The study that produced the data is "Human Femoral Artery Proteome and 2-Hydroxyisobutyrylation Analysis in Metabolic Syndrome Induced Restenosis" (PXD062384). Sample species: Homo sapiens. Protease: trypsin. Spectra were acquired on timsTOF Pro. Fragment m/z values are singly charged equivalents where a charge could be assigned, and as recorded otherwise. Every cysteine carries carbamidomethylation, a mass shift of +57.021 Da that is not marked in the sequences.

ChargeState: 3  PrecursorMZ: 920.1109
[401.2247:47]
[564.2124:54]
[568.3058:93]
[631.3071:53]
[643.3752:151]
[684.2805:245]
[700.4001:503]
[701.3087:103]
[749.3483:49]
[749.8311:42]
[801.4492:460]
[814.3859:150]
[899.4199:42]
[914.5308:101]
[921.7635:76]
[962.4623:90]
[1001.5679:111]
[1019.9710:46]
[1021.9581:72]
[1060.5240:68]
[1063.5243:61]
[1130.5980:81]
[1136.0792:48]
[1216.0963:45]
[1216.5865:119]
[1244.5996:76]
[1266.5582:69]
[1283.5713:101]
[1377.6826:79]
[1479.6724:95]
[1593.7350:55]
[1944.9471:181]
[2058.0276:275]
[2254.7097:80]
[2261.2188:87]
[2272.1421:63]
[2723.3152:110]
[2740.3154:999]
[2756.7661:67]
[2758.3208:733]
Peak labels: 643.3752 y_6, 700.4001 y_7 +G, 801.4492 y_8 +T, 401.2247 y_8++, 914.5308 y_9 +L, 1001.5679 y_10 +S, 1130.5980 y_11 +E, 899.4199 y_17++, 1944.9471 y_18 +F, 2058.0276 y_19 +L, 1136.0792 y_21++ +NV, 1216.0963 y_22++ +C, 701.3087 b_7, 814.3859 b_8 +L, 1060.5240 b_10 +FV, 1244.5996 y_12-NH3, 684.2805 b_7-NH3, 1479.6724 b_14-H2O, 2758.3208 prec
Candidates:
  QGAACNVLFVNSVDMESLTGPQAISK with a sodium ion in place of a proton (+21.982 Da) (unlocalised) (weak, 40%)
Neutral mass: 2757.311 Da